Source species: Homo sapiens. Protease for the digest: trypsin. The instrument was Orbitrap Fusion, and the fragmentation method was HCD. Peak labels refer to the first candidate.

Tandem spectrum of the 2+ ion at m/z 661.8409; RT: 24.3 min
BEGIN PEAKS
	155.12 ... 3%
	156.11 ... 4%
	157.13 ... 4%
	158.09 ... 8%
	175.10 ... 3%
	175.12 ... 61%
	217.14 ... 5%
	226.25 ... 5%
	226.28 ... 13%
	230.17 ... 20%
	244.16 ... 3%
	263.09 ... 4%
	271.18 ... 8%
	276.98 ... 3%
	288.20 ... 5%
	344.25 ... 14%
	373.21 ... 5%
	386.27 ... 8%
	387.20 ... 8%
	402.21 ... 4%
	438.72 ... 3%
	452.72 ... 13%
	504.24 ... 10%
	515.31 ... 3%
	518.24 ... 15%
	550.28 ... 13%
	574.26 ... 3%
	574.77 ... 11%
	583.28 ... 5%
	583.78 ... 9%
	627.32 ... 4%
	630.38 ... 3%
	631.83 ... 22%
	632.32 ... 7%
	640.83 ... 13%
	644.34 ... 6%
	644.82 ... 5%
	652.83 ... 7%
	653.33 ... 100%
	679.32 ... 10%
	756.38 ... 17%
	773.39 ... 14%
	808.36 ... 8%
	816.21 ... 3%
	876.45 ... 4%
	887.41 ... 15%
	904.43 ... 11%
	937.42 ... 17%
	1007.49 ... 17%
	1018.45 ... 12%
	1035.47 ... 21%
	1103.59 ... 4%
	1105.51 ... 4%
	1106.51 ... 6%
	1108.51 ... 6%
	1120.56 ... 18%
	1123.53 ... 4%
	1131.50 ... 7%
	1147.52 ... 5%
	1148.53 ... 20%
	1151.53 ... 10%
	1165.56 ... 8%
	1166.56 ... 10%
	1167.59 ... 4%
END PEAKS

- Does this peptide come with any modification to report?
  Yep: a TMT 6/10/11-plex tag on the N-terminus.

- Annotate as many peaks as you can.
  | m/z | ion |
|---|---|
| 653.33 | prec-NH3^2+ |
| 175.12 | y1 |
| 1035.47 | b6 |
| 230.17 | whole tag |
| 756.38 | b4-NH3 |
| 937.42 | y7 |
| 1007.49 | a6 |
| 887.41 | b5-NH3 |
| 518.24 | b6^2+ |
| 773.39 | b4 |
| 550.28 | y4 |
| 452.72 | b5^2+ |
| 1018.45 | b6-NH3 |
| 904.43 | b5 |
| 679.32 | y5 |
| 387.20 | b4^2+ |
| 271.18 | y2-NH3 |
| 386.27 | b1 |
| 808.36 | y6 |
| 158.09 | y1-NH3 |
| 652.83 | prec-H2O^2+ |
| 288.20 | y2 |
| 402.21 | y3-NH3 |
| 263.09 | int. MM |
| 627.32 | b3-NH3 |
| 515.31 | b2 |

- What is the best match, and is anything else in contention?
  {"[TMT6plex]-REEEMMIR": "99%"}